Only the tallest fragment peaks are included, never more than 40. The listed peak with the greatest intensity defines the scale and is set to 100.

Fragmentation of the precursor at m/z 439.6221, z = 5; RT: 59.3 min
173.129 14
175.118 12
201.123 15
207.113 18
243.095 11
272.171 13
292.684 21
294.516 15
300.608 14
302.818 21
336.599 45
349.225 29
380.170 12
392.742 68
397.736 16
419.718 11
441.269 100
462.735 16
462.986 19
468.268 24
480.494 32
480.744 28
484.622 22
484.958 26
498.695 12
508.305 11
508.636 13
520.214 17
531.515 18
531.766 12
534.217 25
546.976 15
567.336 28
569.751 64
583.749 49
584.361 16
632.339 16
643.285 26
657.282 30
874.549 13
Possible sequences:
  AGFAGDDAPRAVFPSIVGRPR plus a calcium ion in place of two protons (+37.947 Da), site not determined: 0.90
Peak identities: int SI-CO at 173.129, y1 at 175.118, int SI at 201.123, y2 at 272.171, y5^2+ at 292.684, y8^3+ at 294.516, y6^2+ at 349.225, y7^2+ at 392.742, y8^2+ at 441.269, y4-NH3 at 468.268, y13^3+ at 484.622, y13^3+ 13C at 484.958, b10^2+ at 498.695, y14^3+ at 508.305, y14^3+ 13C at 508.636, b11^2+ at 534.217, y5-NH3 at 567.336, b12^2+ at 583.749, y5 at 584.361, b13^2+ at 657.282

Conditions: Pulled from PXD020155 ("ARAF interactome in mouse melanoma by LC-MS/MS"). Origin (species): Mus musculus. Conditions of this sample: strain: NRAS-mutated mouse melanoma cells; material: cultured melanoma cells; medium: HAM F-12 with 10% fetal bovine serum; extract: anti-ARAF immunoprecipitation, on-bead tryptic digest. Cleavage enzyme: trypsin. Note that the data were acquired on Q Exactive HF-X with HCD fragmentation.